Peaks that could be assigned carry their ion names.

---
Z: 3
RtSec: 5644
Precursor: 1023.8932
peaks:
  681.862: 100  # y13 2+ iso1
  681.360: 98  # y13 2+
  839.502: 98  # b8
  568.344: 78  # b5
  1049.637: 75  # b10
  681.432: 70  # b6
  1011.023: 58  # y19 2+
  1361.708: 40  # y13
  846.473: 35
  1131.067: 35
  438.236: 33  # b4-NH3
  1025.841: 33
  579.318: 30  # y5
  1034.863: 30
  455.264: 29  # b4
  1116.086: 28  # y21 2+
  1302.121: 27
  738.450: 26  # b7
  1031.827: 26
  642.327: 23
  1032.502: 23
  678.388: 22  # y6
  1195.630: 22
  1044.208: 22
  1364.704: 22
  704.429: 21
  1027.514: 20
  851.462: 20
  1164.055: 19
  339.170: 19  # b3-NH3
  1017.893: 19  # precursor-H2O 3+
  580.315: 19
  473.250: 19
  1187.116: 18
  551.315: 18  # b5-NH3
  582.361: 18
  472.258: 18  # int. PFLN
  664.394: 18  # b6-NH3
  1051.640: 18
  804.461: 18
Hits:
* QQVVIIGTPLPFLNSTPATNQTAVMLTSK (prob. 0.90)
Chemical formula: C137H229N35O42S; Theoretical neutral mass: 3068.6580 Da; Mass error: -0.1 ppm; Share of listed intensity explained: 64%; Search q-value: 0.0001; Protein: ATP-dependent RNA helicase (XAT740_LOCUS34108, A0A815L0P2); Position in protein: 669-697

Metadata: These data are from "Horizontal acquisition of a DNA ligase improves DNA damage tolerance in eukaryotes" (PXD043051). The sample was obtained from Adineta vaga. Experimental condition: material: whole animal soluble protein extract. The protein sample was treated with trypsin for digestion. Tandem mass spectra were obtained on timsTOF Pro.